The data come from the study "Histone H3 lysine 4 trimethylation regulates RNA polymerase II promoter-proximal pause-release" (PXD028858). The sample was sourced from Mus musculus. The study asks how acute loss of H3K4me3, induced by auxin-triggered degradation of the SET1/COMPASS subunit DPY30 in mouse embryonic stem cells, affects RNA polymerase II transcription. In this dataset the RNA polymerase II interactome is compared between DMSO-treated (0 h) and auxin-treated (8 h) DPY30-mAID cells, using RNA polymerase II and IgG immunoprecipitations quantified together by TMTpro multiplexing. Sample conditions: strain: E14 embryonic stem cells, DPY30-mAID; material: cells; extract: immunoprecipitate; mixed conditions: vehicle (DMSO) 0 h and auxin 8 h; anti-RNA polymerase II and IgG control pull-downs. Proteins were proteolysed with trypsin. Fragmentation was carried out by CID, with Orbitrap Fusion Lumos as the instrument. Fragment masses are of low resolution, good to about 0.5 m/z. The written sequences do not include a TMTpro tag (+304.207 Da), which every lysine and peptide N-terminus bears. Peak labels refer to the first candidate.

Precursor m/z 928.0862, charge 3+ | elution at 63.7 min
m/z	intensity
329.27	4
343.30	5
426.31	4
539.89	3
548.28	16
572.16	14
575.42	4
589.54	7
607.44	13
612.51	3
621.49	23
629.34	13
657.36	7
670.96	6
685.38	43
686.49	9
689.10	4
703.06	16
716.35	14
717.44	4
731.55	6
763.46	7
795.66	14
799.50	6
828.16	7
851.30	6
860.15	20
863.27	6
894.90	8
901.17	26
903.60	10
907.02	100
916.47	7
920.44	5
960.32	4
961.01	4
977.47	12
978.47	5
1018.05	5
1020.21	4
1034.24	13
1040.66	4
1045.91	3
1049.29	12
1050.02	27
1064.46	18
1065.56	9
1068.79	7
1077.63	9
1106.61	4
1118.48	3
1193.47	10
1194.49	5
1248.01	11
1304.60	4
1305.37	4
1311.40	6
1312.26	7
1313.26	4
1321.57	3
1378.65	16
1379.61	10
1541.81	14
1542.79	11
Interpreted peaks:
629.34,y6
716.35,y7 +S
863.27,y8 +F
977.47,y10 +GG
1064.46,y11 +S
1193.47,y12 +E
1321.57,y13 +Q
1378.65,y14 +G
1541.81,y15 +Y
1049.29,y21++
1118.48,y22++ +H
548.28,b2 +QD
685.38,b3 +H
343.30,b3++
426.31,b5++ +PS[Dehydrated]
621.49,b9++
703.06,b10++ +Y
731.55,b11++ +G
795.66,b12++ +Q
860.15,b13++ +E
903.60,b14++ +S
1034.24,b17++ +GGF
1077.63,b18++ +S
1248.01,b22++
657.36,a3
572.16,y5 or b8++
686.49,b3 M+1
717.44,y7 M+1
978.47,y10 M+1
1065.56,y11 M+1
1194.49,y12 M+1
1379.61,y14 M+1
1542.79,y15 M+1
Candidate: QDHPS[Dehydrated]SM[Oxidation]GVYGQESGGFSGPGENR
Conf.: moderate
Also possible: QDHPSS[Dehydrated]M[Oxidation]GVYGQESGGFSGPGENR (very low)
The fragments leave the site open.
Protein's organism: Mus musculus | Observed mass: 2781.237 Da